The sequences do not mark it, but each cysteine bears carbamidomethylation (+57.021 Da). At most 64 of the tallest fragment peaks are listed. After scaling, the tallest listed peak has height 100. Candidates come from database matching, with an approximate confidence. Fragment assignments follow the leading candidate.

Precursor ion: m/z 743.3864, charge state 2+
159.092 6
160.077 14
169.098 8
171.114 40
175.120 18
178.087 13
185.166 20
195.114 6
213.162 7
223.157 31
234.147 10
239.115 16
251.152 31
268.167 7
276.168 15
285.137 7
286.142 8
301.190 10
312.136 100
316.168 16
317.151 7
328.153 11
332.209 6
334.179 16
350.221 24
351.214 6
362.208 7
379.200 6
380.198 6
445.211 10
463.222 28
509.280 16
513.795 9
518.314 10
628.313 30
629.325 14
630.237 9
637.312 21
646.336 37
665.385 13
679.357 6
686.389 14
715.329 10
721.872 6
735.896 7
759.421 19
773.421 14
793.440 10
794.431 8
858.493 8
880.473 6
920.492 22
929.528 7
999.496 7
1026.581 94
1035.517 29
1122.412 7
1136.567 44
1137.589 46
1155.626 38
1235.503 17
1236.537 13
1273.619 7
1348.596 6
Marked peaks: 175.12 -> y1; 276.17 -> y2; 686.39 -> y6; 773.42 -> y7; 920.49 -> y8; 1035.52 -> y9; 1136.57 -> y10; 1273.62 -> y11; 637.31 -> y11²⁺; 213.16 -> b2; 350.22 -> b3; 628.31 -> y11-H2O²⁺; 332.21 -> b3-H2O; 185.17 -> a2
First choice: LVHTDFSPIAETR
Confidence: 0.90
Other contenders: n/a
Molecular formula: C66H104N18O21 | Calculated mass: 1484.7623 Da | Share of listed intensity explained: 24% | Bonds covered: 8 of 12 | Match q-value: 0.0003 | From protein: Hikeshi-like domain-containing protein (101741726, A0A8R1WL62) | Residues whose order the peaks leave open: L1-V2, P8-E11

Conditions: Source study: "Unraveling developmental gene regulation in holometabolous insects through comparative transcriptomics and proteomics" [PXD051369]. Biological source: Bombyx mori. Sample conditions: material: whole animal; time: egg, freshly laid (white); stage: egg. The protease used was trypsin. Acquisition details: instrument Orbitrap Exploris 480, fragmentation HCD.